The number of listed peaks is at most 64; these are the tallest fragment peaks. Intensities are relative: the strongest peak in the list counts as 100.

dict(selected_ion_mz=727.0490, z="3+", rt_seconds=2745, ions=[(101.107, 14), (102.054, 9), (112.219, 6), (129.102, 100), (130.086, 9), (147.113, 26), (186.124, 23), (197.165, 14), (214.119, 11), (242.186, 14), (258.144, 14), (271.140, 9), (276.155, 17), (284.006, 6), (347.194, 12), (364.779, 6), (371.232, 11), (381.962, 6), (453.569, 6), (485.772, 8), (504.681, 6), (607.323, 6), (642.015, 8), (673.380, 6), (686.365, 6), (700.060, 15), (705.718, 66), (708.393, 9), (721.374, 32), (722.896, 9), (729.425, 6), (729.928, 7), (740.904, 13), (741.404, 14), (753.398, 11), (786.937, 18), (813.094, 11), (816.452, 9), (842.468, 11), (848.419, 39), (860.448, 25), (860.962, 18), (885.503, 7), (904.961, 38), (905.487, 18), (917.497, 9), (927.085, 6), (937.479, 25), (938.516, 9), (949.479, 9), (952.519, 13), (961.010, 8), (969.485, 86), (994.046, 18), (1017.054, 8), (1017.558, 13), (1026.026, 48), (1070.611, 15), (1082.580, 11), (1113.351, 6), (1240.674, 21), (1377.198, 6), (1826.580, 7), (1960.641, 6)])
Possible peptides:
* KLELSENRIFGGLDM(+15.99)LAEK (prob. 99%)
Mods: oxidation on M15 | Molecular formula: C95H159N25O31S | Calculated mass: 2178.1355 Da | Error: -4.7 ppm | Intensity explained: 58% | Bonds covered: 11 of 18 | Source protein: Acidic leucine-rich nuclear phosphoprotein 32 family member B (ANP32B, Q92688) | Taxon: Homo sapiens
Peak annotations: 101.107: a1; 102.054: E immonium; 129.102: y1-H2O; 130.086: y1-NH3; 147.113: y1; 242.186: b2; 258.144: y2-H2O; 276.155: y2; 347.194: y3; 371.232: b3; 485.772: b8^2; 607.323: y5; 705.718: precursor-CH4SO^3; 721.374: precursor-NH3^3; 786.937: b14^2; 848.419: y15^2; 860.448: b15^2; 904.961: y16^2; 949.479: y9; 952.519: b17^2; 969.485: y17^2; 1026.026: y18^2

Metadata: Species: Homo sapiens. Protease used: trypsin. How were the ions fragmented? By HCD.